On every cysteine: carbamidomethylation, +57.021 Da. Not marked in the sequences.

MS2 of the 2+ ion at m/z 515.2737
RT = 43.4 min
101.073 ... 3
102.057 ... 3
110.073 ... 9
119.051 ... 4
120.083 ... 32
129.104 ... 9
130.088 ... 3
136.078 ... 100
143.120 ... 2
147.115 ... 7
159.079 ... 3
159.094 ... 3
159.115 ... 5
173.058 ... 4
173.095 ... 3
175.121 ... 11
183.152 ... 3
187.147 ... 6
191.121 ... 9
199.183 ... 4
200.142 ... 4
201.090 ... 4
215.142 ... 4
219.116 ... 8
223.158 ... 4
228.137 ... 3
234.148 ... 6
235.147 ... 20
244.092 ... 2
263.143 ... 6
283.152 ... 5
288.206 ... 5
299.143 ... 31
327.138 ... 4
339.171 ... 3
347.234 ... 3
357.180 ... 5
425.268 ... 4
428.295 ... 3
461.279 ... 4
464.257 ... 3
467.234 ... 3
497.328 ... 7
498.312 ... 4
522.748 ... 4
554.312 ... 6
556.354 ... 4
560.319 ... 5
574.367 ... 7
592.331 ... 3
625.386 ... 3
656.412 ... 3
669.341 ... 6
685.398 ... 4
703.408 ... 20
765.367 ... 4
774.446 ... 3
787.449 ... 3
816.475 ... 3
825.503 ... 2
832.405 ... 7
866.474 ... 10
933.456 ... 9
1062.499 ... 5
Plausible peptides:
  YYELNLSK (99%)
Theoretical neutral mass: 1028.5179 Da; Precursor error: +14.5 ppm; Intensity explained: 48%; Cleavages seen: 7 of 7; Order not fixed by the main ion series: none
Explained peaks:
| m/z | ion |
|---|---|
| 147.115 | y1 |
| 234.148 | y2 |
| 347.234 | y3 |
| 461.279 | y4 |
| 574.367 | y5 |
| 703.408 | y6 |
| 866.474 | y7 |
| 327.138 | b2 |
| 129.104 | y1-H2O |
| 130.088 | y1-NH3 |
| 556.354 | y5-H2O |
| 685.398 | y6-H2O |
| 299.143 | a2 |
| 200.142 | int(LN-CO) |
| 228.137 | int(LN) |
| 339.171 | int(ELN-H2O) |
| 357.180 | int(ELN) |
| 102.057 | E immonium |
| 136.078 | Y immonium |
Looks chimeric with: VYFAETYDEHLR, charge 3, m/z 514.92; its peaks: y1 175.121, b2 263.143, y2 288.206, y3 425.268, y4 554.312, y5 669.341, y6 832.405, y7 933.456, y8 1062.499

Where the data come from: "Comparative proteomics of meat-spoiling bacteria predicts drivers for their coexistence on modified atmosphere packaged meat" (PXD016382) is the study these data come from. Experimental condition: material: bacterial cells; medium: meat simulation medium; time: exponential growth phase. The proteins had been digested by trypsin. Note that the data were acquired on Q Exactive HF-X with HCD fragmentation.